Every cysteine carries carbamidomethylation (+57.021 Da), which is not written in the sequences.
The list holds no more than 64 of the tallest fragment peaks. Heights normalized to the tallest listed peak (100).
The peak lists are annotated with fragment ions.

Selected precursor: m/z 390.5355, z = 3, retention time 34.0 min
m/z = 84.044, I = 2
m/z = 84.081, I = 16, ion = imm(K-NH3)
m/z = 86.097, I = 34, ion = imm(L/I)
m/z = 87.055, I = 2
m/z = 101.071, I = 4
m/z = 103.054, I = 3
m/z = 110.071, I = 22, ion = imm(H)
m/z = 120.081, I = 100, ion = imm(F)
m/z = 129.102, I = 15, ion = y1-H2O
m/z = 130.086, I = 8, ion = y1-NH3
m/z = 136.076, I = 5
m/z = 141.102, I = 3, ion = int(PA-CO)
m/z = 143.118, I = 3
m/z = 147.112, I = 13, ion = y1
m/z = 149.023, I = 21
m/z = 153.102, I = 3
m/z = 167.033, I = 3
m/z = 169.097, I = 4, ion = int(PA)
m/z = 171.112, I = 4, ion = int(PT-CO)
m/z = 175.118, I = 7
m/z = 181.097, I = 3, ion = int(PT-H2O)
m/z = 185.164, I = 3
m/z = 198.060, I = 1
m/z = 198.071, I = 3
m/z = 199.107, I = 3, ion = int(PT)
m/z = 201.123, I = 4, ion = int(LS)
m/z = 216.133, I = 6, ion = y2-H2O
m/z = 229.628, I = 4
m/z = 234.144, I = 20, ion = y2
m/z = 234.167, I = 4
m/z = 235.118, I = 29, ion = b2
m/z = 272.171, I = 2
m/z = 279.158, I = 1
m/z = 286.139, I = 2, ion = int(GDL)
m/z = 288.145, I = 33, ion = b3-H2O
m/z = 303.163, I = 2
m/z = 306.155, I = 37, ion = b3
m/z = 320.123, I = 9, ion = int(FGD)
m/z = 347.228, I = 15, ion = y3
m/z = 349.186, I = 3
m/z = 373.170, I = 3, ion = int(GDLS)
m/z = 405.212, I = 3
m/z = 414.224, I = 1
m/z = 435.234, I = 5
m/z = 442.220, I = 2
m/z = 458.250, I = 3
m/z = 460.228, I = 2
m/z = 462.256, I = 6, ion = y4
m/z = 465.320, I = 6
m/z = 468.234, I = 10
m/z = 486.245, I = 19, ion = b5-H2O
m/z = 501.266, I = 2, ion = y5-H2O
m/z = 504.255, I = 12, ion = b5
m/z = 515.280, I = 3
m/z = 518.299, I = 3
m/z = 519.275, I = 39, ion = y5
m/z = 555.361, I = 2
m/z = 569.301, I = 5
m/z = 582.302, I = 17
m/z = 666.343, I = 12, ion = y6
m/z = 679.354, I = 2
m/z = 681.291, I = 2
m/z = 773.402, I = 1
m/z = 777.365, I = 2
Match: HPAPTFGDLSK (99%)
Error: -2.6 ppm

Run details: Organism(s): Schistosoma mansoni. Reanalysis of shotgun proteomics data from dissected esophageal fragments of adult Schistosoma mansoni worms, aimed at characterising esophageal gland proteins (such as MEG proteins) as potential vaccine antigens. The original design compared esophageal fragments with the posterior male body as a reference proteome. The sample: material: esophageal fragment of adult worm; time: adult, 45 days after mouse infection. Cleavage enzyme: trypsin. The measurements were made on Q Exactive HF.